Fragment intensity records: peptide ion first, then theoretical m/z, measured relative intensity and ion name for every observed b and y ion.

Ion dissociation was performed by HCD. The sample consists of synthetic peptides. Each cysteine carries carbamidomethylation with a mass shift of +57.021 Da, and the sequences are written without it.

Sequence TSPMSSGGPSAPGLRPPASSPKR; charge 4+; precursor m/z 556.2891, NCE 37
175.119	12	y1
189.087	4	b2
286.140	1	b3
400.267	3	y3
417.180	1	b4
420.240	2	y8^2+
421.582	23	y12^3+
487.299	2	y4
498.291	1	y9^2+
506.623	2	y15^3+
554.833	3	y10^2+
574.331	3	y5
583.344	19	y11^2+
631.870	100	y12^2+
667.389	11	y13^2+
710.905	13	y14^2+
742.421	1	y7
759.431	9	y15^2+
787.942	3	y16^2+
816.452	6	y17^2+
839.473	8	y8
859.968	4	y18^2+
903.484	8	y19^2+
969.005	2	y20^2+

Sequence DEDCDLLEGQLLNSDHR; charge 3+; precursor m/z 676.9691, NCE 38
156.593	1	y2^2+
175.119	21	y1
245.077	32	b2
312.178	100	y2
314.644	2	y5^2+
360.104	11	b3
371.186	2	y6^2+
427.205	4	y3
427.728	2	y7^2+
514.237	11	y4
520.134	2	b4
520.268	3	y9^2+
584.789	2	y10^2+
628.280	38	y5
635.161	5	b5
641.331	2	y11^2+
697.873	1	y12^2+
741.364	38	y6
748.245	4	b6
854.448	24	y7
861.329	1	b7
982.506	3	y8
990.372	1	b8
1039.528	29	y9
1168.571	21	y10
1281.655	8	y11
1394.739	1	y12

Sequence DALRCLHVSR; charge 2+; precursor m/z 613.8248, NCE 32
175.119	52	y1
187.071	6	b2
262.151	8	y2
361.219	4	y3
433.719	21	b7^2+
464.251	4	y7^2+
483.253	7	b8^2+
498.278	10	y4
556.311	100	y9^2+
611.362	6	y5
729.371	5	b6
771.393	13	y6
866.430	9	b7
965.499	4	b8
1052.531	6	b9

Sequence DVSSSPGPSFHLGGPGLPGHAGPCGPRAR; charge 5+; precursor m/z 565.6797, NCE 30
175.119	4	y1
215.103	68	b2
302.135	17	b3
360.182	19	y10^3+
379.189	3	y11^3+
389.167	2	b4
407.211	1	y7^2+
411.540	92	y12^3+
435.722	11	y8^2+
449.235	3	y13^3+
471.240	24	y9^2+
476.199	2	b5
500.593	10	y15^3+
519.600	3	y16^3+
538.607	8	y17^3+
539.770	10	y10^2+
568.281	15	y11^2+
576.302	8	y18^3+
616.807	100	y12^2+
621.988	12	y19^3+
671.011	3	y20^3+
673.349	2	y13^2+
700.022	3	y21^3+
701.860	4	y14^2+
716.362	1	y6
732.373	26	y22^3+
750.386	7	y15^2+
751.380	34	y23^3+
778.897	7	y16^2+
783.731	54	y24^3+
807.408	30	y17^2+
812.742	8	y25^3+
813.415	10	y7
863.950	10	y18^2+
932.479	5	y19^2+
1006.013	1	y20^2+

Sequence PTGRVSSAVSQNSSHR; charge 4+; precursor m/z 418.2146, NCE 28
156.593	5	y2^2+
175.119	27	y1
199.108	13	b2
243.625	22	y4^2+
300.646	24	y5^2+
312.178	36	y2
343.185	7	b7^2+
378.704	85	b8^2+
399.210	79	y3
408.191	24	y7^2+
428.238	76	b9^2+
471.754	45	b10^2+
486.242	100	y4
491.250	18	y14^3+
524.933	74	y15^3+
535.783	19	b11^2+
600.285	93	y5
728.343	15	y6
756.400	65	b8
815.375	23	y7
855.468	22	b9

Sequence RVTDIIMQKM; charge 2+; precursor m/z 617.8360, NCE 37
150.058	13	y1
278.153	35	y2
472.251	100	b4
585.336	99	b5
698.420	87	b6
829.460	64	b7
957.519	46	b8

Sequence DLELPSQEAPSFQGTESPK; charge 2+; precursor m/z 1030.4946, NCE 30
147.113	2	y1
229.118	66	b2
244.166	11	y2
331.198	8	y3
358.161	100	b3
460.240	4	y4
471.245	11	b4
539.264	3	y10^2+
561.288	2	y5
568.298	4	b5
574.783	1	y11^2+
618.309	15	y6
655.330	1	b6
703.333	2	y13^2+
746.368	10	y7
795.376	36	y15^2+
851.918	14	y16^2+
893.436	5	y8
912.431	3	b8
980.468	6	y9
983.468	4	b9
1077.521	94	y10
1148.558	36	y11
1277.601	19	y12
1405.659	4	y13
1492.691	11	y14
1589.744	54	y15

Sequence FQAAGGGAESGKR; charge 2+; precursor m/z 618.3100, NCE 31
175.119	16	y1
276.134	61	b2
347.171	33	b3
409.709	7	y9^2+
447.267	8	y4
480.746	19	y11^2+
704.369	7	y7
761.390	13	y8
818.411	59	y9
889.449	43	y10
960.486	100	y11

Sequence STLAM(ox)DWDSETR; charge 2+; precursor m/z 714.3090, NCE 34
175.119	18	y1
189.087	31	b2
276.167	39	y2
302.171	21	b3
373.208	14	b4
405.209	6	y3
492.241	69	y4
528.209	8	y8^2+
563.727	2	y9^2+
607.268	51	y5
793.348	88	y6
908.374	100	y7
1055.410	40	y8
1126.447	45	y9
1239.531	9	y10

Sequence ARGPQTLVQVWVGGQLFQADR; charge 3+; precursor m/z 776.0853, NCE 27
175.119	15	y1
361.183	6	y3
412.243	11	b8^2+
476.272	13	b9^2+
489.242	8	y4
525.806	22	b10^2+
545.786	5	y10^2+
618.846	24	b11^2+
636.310	18	y5
668.380	12	b12^2+
696.891	9	b13^2+
724.410	6	b7
749.394	9	y6
801.923	4	y14^2+
823.478	12	b8
845.973	5	b16^2+
934.474	22	y8
951.537	17	b9
983.536	4	b18^2+
991.496	100	y9
1050.055	11	y19^2+
1050.605	35	b10
1090.564	34	y10
1236.685	16	b11
1276.643	15	y11

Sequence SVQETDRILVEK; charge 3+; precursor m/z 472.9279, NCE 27
147.113	10	y1
187.108	15	b2
276.155	7	y2
315.166	1	b3
375.224	5	y3
379.250	1	y6^2+
436.764	2	y7^2+
487.287	8	y8^2+
488.308	3	y4
551.809	23	y9^2+
601.392	1	y5
615.838	100	y10^2+
665.372	4	y11^2+
757.493	2	y6
872.520	1	y7
973.568	3	y8
1102.610	2	y9